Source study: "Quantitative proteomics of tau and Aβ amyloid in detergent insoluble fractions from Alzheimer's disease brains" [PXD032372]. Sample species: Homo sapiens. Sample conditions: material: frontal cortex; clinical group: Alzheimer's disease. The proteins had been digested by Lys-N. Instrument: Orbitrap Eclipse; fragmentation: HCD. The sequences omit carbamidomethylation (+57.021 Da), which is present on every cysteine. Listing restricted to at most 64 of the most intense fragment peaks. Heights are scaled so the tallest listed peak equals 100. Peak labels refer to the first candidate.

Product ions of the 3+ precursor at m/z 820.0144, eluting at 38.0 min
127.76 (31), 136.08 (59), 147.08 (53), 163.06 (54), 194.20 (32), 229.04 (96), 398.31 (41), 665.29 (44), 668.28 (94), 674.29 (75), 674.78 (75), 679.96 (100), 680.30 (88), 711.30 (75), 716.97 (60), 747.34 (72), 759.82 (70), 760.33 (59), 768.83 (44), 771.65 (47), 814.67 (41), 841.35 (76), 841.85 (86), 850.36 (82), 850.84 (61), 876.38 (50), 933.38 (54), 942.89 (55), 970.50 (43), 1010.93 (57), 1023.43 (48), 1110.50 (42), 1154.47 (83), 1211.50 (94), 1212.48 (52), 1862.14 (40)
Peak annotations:
136.08 imm(Y)
147.08 y1
674.78 b11++
747.34 b6
759.82 b13-H2O++
768.83 b13++
841.35 b14-H2O++
841.85 b14-NH3++
850.36 b14++
876.38 b7
933.38 b16-H2O++
1010.93 b17++
1110.50 y9
1154.47 b9
1211.50 b10
Best hit: RCLTTDEYDGHSTYPSHQYQ
Confidence: good
Mods: only the fixed ones | Theoretical neutral mass: 2457.0292 Da | Precursor mass error: -3.2 ppm | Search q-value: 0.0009 | Source protein: Flavin reductase (NADPH) (BLVRB, P30043) | Precursor neutral mass: 2457.021 Da | Termini: one end was not made by the enzyme